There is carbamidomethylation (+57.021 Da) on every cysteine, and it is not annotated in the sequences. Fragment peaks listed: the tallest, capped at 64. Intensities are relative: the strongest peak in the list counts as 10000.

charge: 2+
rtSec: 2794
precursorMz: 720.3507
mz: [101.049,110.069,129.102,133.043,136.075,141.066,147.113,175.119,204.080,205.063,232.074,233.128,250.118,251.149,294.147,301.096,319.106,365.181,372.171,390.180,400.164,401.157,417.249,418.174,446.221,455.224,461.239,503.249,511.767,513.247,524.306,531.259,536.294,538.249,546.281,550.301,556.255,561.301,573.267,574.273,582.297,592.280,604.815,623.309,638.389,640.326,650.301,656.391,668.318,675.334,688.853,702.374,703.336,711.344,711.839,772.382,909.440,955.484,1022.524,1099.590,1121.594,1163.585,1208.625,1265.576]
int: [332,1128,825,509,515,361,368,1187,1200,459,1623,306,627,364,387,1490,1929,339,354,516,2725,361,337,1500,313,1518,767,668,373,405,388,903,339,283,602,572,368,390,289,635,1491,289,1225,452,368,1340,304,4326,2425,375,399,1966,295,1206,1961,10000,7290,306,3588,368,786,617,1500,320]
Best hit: CASVIHPEEIER
Estimated confidence: secure
Competing matches: none found
Chemical formula: C60H98N18O21S; Calculated monoisotopic mass: 1438.6875 Da; Precursor mass error: -0.4 ppm; Neutral mass: 1438.687 Da; Stretches of unproven order: C1-A2, I10-E11
Peak annotations:
- y1, 175.119
- y3, 417.249
- y5, 675.334
- y6, 772.382
- y7, 909.440
- y7 2+, 455.224
- y8, 1022.524
- y8 2+, 511.767
- y9, 1121.594
- y9 2+, 561.301
- y10, 1208.625
- y10 2+, 604.815
- b2, 232.074
- b3, 319.106
- b4, 418.174
- b5, 531.259
- b6, 668.318
- b11, 1265.576
- y7-H2O 2+, 446.221
- y8-NH3 2+, 503.249
- b3-H2O, 301.096
- b4-H2O, 400.164
- b5-H2O, 513.247
- b6-H2O, 650.301
- a1, 133.043
- a2, 204.080
- a4, 390.180
- a6, 640.326
- p-H2O 2+, 711.344
- p-NH3 2+, 711.839
- int. IH, 251.149
- H immonium, 110.069

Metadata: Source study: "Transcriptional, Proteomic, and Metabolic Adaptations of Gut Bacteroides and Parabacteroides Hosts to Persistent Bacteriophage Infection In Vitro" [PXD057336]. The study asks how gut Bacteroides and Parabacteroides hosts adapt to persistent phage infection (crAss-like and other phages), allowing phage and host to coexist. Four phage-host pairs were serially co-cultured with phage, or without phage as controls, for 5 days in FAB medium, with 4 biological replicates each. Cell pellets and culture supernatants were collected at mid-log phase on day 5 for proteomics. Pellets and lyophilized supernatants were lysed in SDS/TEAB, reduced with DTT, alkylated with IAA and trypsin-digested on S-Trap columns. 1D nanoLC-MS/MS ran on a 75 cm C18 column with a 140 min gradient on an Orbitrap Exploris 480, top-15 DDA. The sample was digested using trypsin. Fragment spectra were generated by HCD and measured on Orbitrap Exploris 480.